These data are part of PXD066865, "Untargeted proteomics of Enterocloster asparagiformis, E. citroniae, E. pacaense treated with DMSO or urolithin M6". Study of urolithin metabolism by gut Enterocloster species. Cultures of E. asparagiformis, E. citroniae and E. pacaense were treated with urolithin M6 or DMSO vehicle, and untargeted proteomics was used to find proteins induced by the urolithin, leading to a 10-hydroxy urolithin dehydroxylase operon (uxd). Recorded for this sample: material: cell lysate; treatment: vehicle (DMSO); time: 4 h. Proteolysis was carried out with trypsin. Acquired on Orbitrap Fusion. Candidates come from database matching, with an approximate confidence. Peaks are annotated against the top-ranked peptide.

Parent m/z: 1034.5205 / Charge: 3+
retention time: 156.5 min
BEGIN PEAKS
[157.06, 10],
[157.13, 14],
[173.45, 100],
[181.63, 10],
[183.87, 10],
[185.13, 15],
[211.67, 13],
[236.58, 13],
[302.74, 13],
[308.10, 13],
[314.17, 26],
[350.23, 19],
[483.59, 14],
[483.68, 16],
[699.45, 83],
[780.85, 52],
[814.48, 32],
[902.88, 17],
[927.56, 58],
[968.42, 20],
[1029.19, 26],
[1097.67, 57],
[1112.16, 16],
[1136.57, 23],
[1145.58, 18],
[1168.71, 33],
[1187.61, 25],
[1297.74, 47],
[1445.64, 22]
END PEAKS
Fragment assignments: {"699.45": "y6", "350.23": "y6²⁺", "814.48": "y7 +D", "927.56": "y8 +L", "1097.67": "y10 +GI", "1168.71": "y11 +A", "1297.74": "y12 +E", "780.85": "b14²⁺", "314.17": "internal IEA"}
Top candidate: TGTGFDAYKEEFVDMIEAGILDPVKVTR
Probability: 0.90
PTMs: none; Formula: C139H217N33O45S; Calculated mass: 3100.5427 Da; Error: -1.0 ppm; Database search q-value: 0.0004; Protein match: Chaperonin GroEL (groL, A0A3E2VRF1); Residues: 473-500; Order not shown by the fragments: T1-D14, M15-I16, G19-I20, P23-R28